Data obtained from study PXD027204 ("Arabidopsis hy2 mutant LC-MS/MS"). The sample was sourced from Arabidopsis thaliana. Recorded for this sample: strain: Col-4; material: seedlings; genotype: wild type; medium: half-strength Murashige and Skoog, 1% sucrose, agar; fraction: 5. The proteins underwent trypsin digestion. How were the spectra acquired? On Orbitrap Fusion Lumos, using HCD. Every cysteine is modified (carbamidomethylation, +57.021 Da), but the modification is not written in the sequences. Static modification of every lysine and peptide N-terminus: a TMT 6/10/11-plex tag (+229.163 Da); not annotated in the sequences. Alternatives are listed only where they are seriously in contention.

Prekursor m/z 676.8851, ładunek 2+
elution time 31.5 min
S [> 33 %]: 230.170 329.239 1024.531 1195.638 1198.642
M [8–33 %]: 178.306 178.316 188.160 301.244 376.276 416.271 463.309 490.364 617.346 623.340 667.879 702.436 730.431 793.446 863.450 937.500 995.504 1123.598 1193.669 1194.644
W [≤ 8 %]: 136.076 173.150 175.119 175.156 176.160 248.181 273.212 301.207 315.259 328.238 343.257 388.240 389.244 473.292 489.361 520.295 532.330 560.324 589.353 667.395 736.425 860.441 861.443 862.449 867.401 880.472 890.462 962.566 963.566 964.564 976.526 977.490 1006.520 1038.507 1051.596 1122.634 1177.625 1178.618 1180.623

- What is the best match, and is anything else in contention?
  {"VSGSGICSK": "confident"}

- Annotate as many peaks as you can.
  230.17 [tag ion] | 301.24 [a1] | 329.24 [b1] | 376.28 [y1] | 416.27 [b2] | 463.31 [y2] | 473.29 [b3] | 532.33 [a4] | 560.32 [b4] | 589.35 [a5] | 617.35 [b5] | 623.34 [y3] | 667.88 [p-H2O++] | 702.44 [a6] | 730.43 [b6] | 736.43 [y4] | 793.45 [y5] | 863.45 [y6-NH3] | 880.47 [y6] | 890.46 [b7] | 937.50 [y7] | 977.49 [b8] | 1006.52 [y8-H2O] | 1024.53 [y8]

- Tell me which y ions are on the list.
  y1, y2, y3, y4, y5, y6, y7 and y8.